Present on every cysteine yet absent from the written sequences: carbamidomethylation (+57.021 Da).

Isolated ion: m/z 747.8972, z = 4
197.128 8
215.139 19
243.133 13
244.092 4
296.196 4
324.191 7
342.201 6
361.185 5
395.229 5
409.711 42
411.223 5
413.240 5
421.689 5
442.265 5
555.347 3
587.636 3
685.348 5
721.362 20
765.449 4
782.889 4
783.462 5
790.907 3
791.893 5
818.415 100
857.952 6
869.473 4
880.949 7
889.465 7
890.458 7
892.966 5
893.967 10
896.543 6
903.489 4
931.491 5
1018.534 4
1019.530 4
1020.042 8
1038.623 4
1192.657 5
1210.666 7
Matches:
1. ELVALKEIAAGDPVVDAAIASIPPSAYQR with an aluminium ion in place of three protons (+23.958 Da); the site is not settled (40%)
Labelled peaks: 197.13 internal PV, 215.14 a2, 243.13 b2, 244.09 internal AGD, 296.20 internal PVV, 324.19 b3-H2O, 342.20 b3, 361.19 y6++, 395.23 b4-H2O, 409.71 y7++, 411.22 internal DPVV, 413.24 b4, 442.27 internal ALKE, 721.36 y6, 765.45 b7-H2O, 782.89 y15-H2O++, 783.46 b7, 791.89 y15++, 818.42 y7, 880.95 y17-H2O++, 893.97 b18++, 896.54 b8, 931.49 y8, 1018.53 y9, 1019.53 y9 iso1, 1038.62 b10, 1192.66 b12-H2O, 1210.67 b12

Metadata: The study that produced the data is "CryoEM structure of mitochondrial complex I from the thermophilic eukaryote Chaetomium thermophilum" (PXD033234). The biological source of the sample is Thermochaetoides thermophila. Mitochondrial complex I was purified from the thermophilic fungus Chaetomium thermophilum for a cryo-EM structure study. A single proteomic run checks the protein composition of the purified complex. Experimental condition: material: purified mitochondrial complex I. The digestion used trypsin. The spectra come from Orbitrap Fusion Lumos, and fragmentation was by HCD.